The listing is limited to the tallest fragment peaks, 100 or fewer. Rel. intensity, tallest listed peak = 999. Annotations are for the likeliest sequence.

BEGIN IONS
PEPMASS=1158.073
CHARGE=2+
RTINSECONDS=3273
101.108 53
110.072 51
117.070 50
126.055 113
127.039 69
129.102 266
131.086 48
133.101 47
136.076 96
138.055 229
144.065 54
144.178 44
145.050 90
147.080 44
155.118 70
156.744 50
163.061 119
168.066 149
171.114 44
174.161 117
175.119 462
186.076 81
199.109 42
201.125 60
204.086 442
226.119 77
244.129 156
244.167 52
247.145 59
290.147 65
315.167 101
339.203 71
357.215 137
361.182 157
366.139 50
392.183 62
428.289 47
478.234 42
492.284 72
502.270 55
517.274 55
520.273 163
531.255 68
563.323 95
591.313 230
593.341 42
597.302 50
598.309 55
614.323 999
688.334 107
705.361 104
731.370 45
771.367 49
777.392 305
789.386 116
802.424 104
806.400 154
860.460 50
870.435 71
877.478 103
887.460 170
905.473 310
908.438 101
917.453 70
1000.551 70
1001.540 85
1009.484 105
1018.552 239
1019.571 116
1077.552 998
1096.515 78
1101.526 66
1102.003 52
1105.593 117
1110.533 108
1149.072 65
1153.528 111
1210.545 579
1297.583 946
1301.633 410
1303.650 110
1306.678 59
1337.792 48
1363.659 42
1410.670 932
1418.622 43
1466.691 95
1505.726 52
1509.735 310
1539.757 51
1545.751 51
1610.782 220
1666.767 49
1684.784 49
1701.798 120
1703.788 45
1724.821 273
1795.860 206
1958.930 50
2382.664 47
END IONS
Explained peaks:
175.119: y1+
290.147: y2+
361.182: y3+
1509.735: y15+
1610.782: y16+
1724.821: y17+
1795.860: y18+
1958.930: y19+
244.129: b2+
357.215: b3+
520.273: b4+
591.313: b5+
705.361: b6+
806.400: b7+
1077.552: b10+
226.119: b2-H2O+
339.203: b3-H2O+
502.270: b4-H2O+
688.334: b6-NH3+
789.386: b7-NH3+
101.108: a1+
492.284: a4+
1149.072: parent-H2O++
315.167: internal-LSGG
392.183: internal-DLY
136.076: Y immonium
What it could be:
- KDLYANTALSGGTTMYPGIADR, probable, 90%
Monoisotopic mass: 2314.1263 Da
Share of listed intensity explained: 31%
Order not fixed by the main ion series: K1-D2, A8-S10, G11-I19

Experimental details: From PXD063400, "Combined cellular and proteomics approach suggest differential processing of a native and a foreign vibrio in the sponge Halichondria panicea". Conditions of this sample: organism: Halichondria panicea; material: dissociated sponge cells. The digesting enzyme was trypsin. Acquisition details: instrument Q Exactive Plus, fragmentation HCD.